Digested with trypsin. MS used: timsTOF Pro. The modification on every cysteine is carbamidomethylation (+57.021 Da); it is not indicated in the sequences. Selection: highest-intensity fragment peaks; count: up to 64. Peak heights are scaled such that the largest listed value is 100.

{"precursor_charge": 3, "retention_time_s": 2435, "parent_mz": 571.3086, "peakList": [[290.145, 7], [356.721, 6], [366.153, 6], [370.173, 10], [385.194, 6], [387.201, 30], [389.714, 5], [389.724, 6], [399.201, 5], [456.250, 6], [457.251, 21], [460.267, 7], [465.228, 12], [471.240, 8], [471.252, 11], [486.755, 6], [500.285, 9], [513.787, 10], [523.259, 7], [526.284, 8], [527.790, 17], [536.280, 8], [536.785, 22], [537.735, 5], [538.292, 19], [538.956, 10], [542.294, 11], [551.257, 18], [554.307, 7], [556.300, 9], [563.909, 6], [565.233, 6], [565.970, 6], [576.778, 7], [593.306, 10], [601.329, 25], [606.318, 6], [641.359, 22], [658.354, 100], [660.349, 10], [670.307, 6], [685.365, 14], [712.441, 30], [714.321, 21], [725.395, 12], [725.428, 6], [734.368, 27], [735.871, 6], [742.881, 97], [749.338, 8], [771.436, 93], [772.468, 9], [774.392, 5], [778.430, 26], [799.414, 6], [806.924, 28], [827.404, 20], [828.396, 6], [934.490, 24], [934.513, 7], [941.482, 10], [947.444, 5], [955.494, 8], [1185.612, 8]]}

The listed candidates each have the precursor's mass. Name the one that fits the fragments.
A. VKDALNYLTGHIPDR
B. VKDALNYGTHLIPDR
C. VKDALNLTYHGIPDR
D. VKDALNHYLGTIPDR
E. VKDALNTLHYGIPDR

D; VKDALNHYLGTIPDR.

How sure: 0.99
Peak assignments:
658.354,y6
742.881,y13^2
771.436,y7
387.201,y3
806.924,y14^2
734.368,y13-NH3^2
778.430,b7
601.329,y5
934.490,y8
641.359,b6
527.790,b9^2
685.365,y12^2
941.482,b8
593.306,y10^2
370.173,y3-NH3
500.285,y4
556.300,b10^2
536.280,y9^2
471.240,b8^2
1185.612,y10
290.145,y2
389.714,b7^2